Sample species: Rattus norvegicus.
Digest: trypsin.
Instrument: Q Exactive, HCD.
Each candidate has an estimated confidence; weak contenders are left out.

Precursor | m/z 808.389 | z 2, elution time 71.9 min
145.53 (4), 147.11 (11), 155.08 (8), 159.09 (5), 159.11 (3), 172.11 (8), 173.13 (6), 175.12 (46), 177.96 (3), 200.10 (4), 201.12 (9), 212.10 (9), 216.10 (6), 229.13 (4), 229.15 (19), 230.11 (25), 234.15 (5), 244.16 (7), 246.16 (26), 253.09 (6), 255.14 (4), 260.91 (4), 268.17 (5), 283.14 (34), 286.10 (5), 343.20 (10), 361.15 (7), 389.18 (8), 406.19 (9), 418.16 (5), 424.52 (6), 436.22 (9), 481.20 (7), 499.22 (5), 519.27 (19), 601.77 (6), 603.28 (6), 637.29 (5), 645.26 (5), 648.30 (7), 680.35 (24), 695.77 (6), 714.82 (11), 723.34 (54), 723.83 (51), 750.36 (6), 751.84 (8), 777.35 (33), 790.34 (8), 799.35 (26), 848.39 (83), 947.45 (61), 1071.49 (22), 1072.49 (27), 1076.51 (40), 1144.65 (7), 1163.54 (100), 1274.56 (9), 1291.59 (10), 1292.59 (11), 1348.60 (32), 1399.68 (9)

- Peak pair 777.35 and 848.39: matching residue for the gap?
  Taking the difference yields 71.04, in agreement with alanine (A), residue mass 71.04.

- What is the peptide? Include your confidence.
  LGPGQSEVAEELCQR
Match confidence: 0.99

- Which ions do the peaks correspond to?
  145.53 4 ?
147.11 11 ?
155.08 8 int(GP)
159.09 5 ?
159.11 3 ?
172.11 8 ?
173.13 6 ?
175.12 46 y1
177.96 3 ?
200.10 4 ?
201.12 9 ?
212.10 9 int(GPG)
216.10 6 int(QS)
229.13 4 ?
229.15 19 ?
230.11 25 ?
234.15 5 ?
244.16 7 ?
246.16 26 ?
253.09 6 ?
255.14 4 ?
260.91 4 ?
268.17 5 b3
283.14 34 int(PGQ)
286.10 5 ?
343.20 10 ?
361.15 7 ?
389.18 8 ?
406.19 9 y3
418.16 5 ?
424.52 6 ?
436.22 9 b5-NH3
481.20 7 ?
499.22 5 int(PGQSE)
519.27 19 y4
601.77 6 ?
603.28 6 ?
637.29 5 y11-H2O 2+
645.26 5 ?
648.30 7 y5
680.35 24 ?
695.77 6 ?
714.82 11 y13-NH3 2+
723.34 54 y13 2+
723.83 51 ?
750.36 6 ?
751.84 8 y14 2+
777.35 33 y6
790.34 8 ?
799.35 26 ?
848.39 83 y7
947.45 61 y8
1071.49 22 ?
1072.49 27 ?
1076.51 40 y9
1144.65 7 ?
1163.54 100 y10
1274.56 9 y11-NH3
1291.59 10 y11
1292.59 11 y11 isotope
1348.60 32 y12
1399.68 9 ?

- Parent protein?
  Myomegalin (Pde4dip, Q9WUJ3), residues 605 to 619 (shared; other genes: 1).

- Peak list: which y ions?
  y1, y3, y4, y5, y6, y7, y8, y9, y10, y11, y12, y13 and y14.